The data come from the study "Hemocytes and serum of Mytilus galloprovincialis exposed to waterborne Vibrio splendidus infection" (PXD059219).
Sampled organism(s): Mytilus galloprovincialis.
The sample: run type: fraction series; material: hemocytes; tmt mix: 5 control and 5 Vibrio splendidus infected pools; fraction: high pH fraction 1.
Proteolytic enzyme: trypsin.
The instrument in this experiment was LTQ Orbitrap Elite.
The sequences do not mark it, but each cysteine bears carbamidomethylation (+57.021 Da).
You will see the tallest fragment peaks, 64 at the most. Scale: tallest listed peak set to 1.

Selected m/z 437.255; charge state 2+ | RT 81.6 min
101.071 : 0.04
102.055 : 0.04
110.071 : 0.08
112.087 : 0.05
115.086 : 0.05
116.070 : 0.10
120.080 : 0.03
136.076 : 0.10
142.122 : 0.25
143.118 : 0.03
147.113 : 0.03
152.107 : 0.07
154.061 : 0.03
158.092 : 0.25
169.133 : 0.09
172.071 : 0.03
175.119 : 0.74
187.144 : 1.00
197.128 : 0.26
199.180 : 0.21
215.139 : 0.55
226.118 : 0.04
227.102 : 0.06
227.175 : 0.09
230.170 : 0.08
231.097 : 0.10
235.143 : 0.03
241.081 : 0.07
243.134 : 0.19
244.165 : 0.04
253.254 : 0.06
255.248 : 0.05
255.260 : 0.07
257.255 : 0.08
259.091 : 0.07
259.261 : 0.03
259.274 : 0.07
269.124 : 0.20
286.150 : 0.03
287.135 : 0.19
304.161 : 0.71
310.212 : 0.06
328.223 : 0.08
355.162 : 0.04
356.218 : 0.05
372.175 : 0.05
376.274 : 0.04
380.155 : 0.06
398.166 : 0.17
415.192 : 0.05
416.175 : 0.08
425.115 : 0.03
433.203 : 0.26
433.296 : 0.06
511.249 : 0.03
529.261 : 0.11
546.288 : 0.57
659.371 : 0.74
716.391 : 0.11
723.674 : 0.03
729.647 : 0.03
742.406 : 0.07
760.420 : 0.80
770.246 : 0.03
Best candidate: ITLLEER
Certainty: secure, 99%
PTMs: none
Calculated mass: 872.4967 Da
Bonds covered: 6 of 6
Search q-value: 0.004
Measured neutral mass: 872.495 Da
Peak annotations:
175.119,y1
304.161,y2
433.203,y3
546.288,y4
659.371,y5
760.420,y6
215.139,b2
328.223,b3
158.092,y1-NH3
286.150,y2-H2O
287.135,y2-NH3
415.192,y3-H2O
416.175,y3-NH3
529.261,y4-NH3
742.406,y6-H2O
197.128,b2-H2O
310.212,b3-H2O
187.144,a2
199.180,internal LL-CO
227.175,internal LL
231.097,internal EE-CO
241.081,internal EE-H2O
243.134,internal LE
259.091,internal EE
356.218,internal LLE
372.175,internal LEE
102.055,Imm-E
112.087,Imm-R-NH3